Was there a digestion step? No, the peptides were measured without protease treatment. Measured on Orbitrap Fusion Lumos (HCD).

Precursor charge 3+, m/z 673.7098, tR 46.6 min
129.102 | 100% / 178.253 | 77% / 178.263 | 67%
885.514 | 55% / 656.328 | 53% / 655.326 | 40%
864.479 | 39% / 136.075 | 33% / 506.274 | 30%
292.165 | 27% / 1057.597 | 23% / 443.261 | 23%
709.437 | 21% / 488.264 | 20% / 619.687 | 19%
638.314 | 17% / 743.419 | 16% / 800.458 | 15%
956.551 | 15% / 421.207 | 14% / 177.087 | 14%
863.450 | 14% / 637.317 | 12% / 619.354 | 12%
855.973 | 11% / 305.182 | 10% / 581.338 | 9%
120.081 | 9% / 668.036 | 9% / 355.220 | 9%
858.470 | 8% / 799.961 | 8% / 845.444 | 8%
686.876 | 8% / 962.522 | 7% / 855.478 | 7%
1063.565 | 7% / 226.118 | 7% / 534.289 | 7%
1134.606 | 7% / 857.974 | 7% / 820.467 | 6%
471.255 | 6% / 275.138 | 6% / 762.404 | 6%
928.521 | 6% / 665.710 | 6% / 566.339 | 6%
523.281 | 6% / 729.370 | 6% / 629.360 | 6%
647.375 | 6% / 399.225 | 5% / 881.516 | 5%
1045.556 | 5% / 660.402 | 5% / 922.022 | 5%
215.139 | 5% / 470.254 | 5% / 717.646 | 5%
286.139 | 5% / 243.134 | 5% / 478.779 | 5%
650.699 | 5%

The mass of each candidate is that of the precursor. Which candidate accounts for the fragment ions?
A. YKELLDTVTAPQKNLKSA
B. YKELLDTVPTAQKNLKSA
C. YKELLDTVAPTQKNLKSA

Pick A, YKELLDTVTAPQKNLKSA.

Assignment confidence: high
Peak identities:
Imm-Y 136.075
y2 177.087
int EL-CO 215.139
int PQ 226.118
int EL 243.134
b2-NH3 275.138
b2 292.165
y3 305.182
b3 421.207
y8²⁺ 443.261
y9²⁺ 478.779
b9-H2O²⁺ 523.281
b4 534.289
int PQKNL 581.338
y17³⁺ 619.354
y17³⁺ isotope 619.687
y12²⁺ 629.360
b5 647.375
y6 660.402
parent-NH3³⁺ 668.036
y13²⁺ 686.876
int PQKNLK 709.437
y14²⁺ 743.419
b6 762.404
y15²⁺ 799.961
y15²⁺ isotope 800.458
b7-H2O 845.444
y16-H2O²⁺ 855.478
y16-NH3²⁺ 855.973
b15²⁺ 857.974
b15²⁺ isotope 858.470
b7 863.450
y16²⁺ 864.479
y8 885.514
b16²⁺ 922.022
y17²⁺ 928.521
y9 956.551
b8 962.522
b9-H2O 1045.556
y10 1057.597
b9 1063.565
b10 1134.606